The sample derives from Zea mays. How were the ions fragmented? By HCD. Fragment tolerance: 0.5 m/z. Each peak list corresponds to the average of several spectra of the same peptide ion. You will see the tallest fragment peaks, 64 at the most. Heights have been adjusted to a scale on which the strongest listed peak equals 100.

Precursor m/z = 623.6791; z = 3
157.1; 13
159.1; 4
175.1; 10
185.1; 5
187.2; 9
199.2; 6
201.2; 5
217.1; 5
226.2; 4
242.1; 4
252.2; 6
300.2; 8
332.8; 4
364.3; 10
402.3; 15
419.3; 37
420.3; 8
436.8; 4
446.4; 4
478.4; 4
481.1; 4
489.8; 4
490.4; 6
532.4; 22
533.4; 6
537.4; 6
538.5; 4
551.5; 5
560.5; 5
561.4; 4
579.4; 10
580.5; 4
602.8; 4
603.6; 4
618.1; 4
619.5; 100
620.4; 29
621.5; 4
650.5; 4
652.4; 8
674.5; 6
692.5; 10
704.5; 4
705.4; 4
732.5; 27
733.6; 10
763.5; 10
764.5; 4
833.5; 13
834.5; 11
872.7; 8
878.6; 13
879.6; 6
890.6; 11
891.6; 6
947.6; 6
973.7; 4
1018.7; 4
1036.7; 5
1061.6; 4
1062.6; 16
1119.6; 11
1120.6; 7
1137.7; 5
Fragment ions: 175.1: y1, 419.3: y3, 532.4: y4, 619.5: y5, 732.5: y6, 833.5: y7, 890.6: y8, 364.3: b3, 478.4: b4, 579.4: b5, 692.5: b6, 763.5: b7, 490.4: b9²⁺, 1036.7: b10, 1137.7: b11, 157.1: y1-H2O, 402.3: y3-NH3, 674.5: b6-H2O, 1119.6: b11-H2O, 199.2: a2, 878.6: b8 or y16²⁺, 420.3: y3 isotope, 533.4: y4 isotope, 580.5: b5 isotope, 620.4: y5 isotope, 733.6: y6 isotope, 764.5: b7 isotope, 891.6: y8 isotope
Assignment: LLHNTLADTGTISLPFR
Chance of being right: 0.99
Residues the ladder does not order: L1-H3, D8-T9, P15-F16